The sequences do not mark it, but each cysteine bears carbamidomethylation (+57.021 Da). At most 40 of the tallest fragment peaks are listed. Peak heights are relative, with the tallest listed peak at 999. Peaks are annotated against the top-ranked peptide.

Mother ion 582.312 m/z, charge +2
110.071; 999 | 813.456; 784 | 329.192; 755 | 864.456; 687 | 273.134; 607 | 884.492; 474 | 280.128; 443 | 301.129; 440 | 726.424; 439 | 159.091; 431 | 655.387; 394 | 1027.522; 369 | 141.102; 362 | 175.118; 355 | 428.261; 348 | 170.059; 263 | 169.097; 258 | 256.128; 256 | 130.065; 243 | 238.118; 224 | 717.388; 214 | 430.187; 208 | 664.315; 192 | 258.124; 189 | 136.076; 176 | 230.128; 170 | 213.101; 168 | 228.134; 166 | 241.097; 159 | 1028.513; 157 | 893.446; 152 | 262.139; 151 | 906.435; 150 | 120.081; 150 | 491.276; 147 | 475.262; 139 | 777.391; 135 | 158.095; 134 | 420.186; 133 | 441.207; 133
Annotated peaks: {"y1": 175.118, "y3": 329.192, "y4": 428.261, "y6": 655.387, "y7": 726.424, "y8": 813.456, "y9": 884.492, "y10++": 491.276, "b3": 280.128, "y1-NH3": 158.095, "b5-H2O": 420.186, "internal PAS-H2O": 238.118, "internal PAS": 256.128, "internal PASAN": 441.207}
Call: [Gln->pyro-Glu]-QAPASANLVGPR [0.99]
Matched intensity: 41% | Cleavages seen: 8 of 11 | Protein's organism: Homo sapiens | Measured neutral mass: 1162.609 Da

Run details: organism=Homo sapiens. Fragmentation used: HCD.